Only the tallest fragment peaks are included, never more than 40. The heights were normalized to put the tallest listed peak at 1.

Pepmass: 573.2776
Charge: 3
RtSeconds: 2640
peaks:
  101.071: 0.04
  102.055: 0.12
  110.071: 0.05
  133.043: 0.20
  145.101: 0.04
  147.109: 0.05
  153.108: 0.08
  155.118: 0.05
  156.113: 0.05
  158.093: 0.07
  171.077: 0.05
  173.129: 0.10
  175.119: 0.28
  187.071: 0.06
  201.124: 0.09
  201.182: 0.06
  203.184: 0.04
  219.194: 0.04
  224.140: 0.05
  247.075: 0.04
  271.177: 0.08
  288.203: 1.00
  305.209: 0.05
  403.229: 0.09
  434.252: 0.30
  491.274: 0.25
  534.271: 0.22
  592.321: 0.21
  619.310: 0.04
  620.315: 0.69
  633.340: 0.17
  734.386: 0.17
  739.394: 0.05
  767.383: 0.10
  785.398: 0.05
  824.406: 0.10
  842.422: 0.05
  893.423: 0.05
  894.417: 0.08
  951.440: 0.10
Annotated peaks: no assignments
Matches: no peptide assigned
Measured neutral mass: 1716.811 Da

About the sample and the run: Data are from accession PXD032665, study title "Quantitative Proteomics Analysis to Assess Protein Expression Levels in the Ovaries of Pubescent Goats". Species sampled: Capra hircus. Proteolysis was carried out with trypsin. MS instrument: Q Exactive HF.